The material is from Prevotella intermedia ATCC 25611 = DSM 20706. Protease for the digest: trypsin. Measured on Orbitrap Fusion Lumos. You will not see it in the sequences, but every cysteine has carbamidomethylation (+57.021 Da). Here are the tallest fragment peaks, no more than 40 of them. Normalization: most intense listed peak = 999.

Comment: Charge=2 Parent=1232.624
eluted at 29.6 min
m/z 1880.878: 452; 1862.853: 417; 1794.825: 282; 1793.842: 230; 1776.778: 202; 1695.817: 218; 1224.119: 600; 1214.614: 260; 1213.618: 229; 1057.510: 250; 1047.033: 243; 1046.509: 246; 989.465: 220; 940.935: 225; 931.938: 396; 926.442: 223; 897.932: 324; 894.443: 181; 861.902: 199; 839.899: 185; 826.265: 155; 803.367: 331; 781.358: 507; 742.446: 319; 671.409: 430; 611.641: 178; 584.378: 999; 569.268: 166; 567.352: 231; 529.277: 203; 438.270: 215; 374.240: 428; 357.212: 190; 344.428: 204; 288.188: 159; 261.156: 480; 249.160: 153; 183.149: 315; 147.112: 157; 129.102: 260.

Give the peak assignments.
y_1+ 147.112, y_2+ 261.156, y_3+ 374.240, y_5+ 584.378, y_6+ 671.409, y_7+ 742.446, b_4+ 529.277, b_6+ 781.358, b_7+ 894.443, b_8+ 1057.510, b_14++ 861.902, b_15+ 1793.842, b_16+ 1880.878, b_16++ 940.935, b_17++ 989.465, y_1-H2O+ 129.102, y_3-NH3+ 357.212, y_5-NH3+ 567.352, b_13-H2O++ 803.367, b_16-H2O+ 1862.853, b_16-H2O++ 931.938, parent-NH3++ 1224.119, int. PILN 438.270

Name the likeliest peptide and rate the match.
EKDRHDIYYTSNTVASPILNK 99%

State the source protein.
DUF4595 domain-containing protein (CUB97_02955, A0A2M8M7Y8), residues 183 to 203; number of other genes with the same peptide: 13.

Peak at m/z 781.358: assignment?
At m/z 781.358: b_6+, corresponding to the first 6 residues (EKDRHD), charge 1+.

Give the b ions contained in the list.
b4, b6, b7, b8, b14, b15, b16 and b17.

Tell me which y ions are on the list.
y1, y2, y3, y5, y6 and y7.